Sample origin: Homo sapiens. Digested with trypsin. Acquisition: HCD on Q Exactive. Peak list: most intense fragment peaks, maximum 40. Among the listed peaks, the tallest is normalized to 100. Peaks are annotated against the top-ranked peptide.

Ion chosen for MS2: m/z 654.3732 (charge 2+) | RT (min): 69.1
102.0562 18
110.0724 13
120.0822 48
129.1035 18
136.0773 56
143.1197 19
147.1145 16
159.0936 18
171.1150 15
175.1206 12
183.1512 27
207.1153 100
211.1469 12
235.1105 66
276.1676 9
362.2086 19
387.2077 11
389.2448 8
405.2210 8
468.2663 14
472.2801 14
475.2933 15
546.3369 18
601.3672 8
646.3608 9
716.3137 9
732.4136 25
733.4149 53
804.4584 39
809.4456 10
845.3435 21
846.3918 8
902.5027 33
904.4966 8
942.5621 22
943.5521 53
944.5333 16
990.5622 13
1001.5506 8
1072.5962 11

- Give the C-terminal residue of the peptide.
  It is lysine (K).

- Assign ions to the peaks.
  102.06 -> immonium E | 120.08 -> immonium F | 129.10 -> y1-H2O+ | 143.12 -> a2+ | 147.11 -> y1+ | 171.12 -> b2+ | 387.21 -> b4-H2O+ | 389.24 -> y3+ | 405.22 -> b4+ | 733.41 -> y7+ | 804.46 -> y8+ | 990.56 -> y10+

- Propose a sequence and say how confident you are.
  GIFSVASASVIEK (prob. 0.99)

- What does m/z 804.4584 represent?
  That peak, m/z 804.4584, is y8+: the last 8 residues (ASASVIEK), charge 1+.

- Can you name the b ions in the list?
  b2 and b4.

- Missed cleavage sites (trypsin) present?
  There are none.

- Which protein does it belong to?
  Heat shock 70 kDa protein 4L (HSPA4L, O95757), residues 488 to 500.